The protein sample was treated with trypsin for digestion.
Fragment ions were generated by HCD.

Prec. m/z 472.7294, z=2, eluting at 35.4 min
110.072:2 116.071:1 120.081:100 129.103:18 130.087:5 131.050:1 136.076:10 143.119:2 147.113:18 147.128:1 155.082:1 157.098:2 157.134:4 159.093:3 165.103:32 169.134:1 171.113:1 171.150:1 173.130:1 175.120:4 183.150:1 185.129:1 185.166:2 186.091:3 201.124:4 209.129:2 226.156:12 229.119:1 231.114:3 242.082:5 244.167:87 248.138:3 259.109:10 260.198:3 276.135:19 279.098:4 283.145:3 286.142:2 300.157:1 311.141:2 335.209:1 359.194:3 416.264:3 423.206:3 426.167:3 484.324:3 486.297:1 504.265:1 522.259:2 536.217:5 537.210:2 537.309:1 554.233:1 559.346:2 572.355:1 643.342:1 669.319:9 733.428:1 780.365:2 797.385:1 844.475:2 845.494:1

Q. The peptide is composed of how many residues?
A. 7 residues in total.

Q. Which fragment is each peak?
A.
147.113 y1+
244.167 y2+
359.194 y3+
522.259 y4+
797.385 y6+
276.135 b2+
423.206 b3+
129.103 y1-H2O+
130.087 y1-NH3+
226.156 y2-H2O+
780.365 y6-NH3+
259.109 b2-NH3+
248.138 a2+
279.098 internal-YD
283.145 internal-FY-CO
311.141 internal-FY
426.167 internal-FYD
120.081 imm. F
136.076 imm. Y

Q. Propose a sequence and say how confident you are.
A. FQFYDPK
Certainty: very high

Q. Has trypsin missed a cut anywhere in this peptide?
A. Zero missed sites.